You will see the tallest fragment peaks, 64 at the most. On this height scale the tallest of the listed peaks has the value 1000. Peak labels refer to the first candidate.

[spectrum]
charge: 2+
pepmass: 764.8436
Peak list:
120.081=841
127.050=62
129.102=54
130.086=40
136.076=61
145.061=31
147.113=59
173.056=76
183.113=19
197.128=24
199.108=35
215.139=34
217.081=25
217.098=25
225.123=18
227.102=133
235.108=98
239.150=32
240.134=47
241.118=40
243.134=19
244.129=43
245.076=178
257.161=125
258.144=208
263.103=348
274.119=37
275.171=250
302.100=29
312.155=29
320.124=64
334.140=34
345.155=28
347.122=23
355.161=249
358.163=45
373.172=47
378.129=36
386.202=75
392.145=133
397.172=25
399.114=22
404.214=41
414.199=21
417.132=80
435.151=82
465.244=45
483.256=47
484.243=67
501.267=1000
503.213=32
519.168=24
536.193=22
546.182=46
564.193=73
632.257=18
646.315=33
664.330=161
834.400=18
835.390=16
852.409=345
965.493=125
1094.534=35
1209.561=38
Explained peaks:
mz,ion
147.113,y1 +K
275.171,y2 +Q
404.214,y3 +E
501.267,y4 +P
664.330,y5 +Y
852.409,y7 +ST
965.493,y8 +I
1094.534,y9 +E
1209.561,y10 +D
173.056,b2 +GD
320.124,b3 +F
435.151,b4 +D
564.193,b5 +E
129.102,y1-H2O
130.086,y1-NH3
257.161,y2-H2O
258.144,y2-NH3
386.202,y3-H2O
483.256,y4-H2O
484.243,y4-NH3
646.315,y5-H2O
834.400,y7-H2O
835.390,y7-NH3
546.182,b5-H2O
145.061,a2
199.108,int PE-CO
215.139,int EI-CO
217.081,int DE-CO
225.123,int EI-H2O
227.102,int PE
235.108,int DF-CO
243.134,int EI
245.076,int DE
263.103,int DF
355.161,int PEQ
358.163,int DEI
378.129,int DFD
392.145,int FDE
120.081,imm F
136.076,imm Y
Leading candidate: GDFDEISTYPEQK
Reliability: 99%
Modifications: none
Calculated monoisotopic mass: 1527.6729 Da
Share of listed intensity explained: 87%

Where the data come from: Organisms in this study: Spodoptera frugiperda and Trichoplusia ni. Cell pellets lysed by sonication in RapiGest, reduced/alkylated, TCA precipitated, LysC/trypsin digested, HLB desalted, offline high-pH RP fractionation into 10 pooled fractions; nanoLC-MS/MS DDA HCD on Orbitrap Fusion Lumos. Conditions of this sample: strain: Sf21; material: cells; extract: tryptic peptides, high pH reversed-phase prefractionated; method: MaxQuant Andromeda peak list, HCD FTMS. Digestion: trypsin. Multiply charged fragments may be listed at their singly charged m/z, since the data were charge-deconvoluted.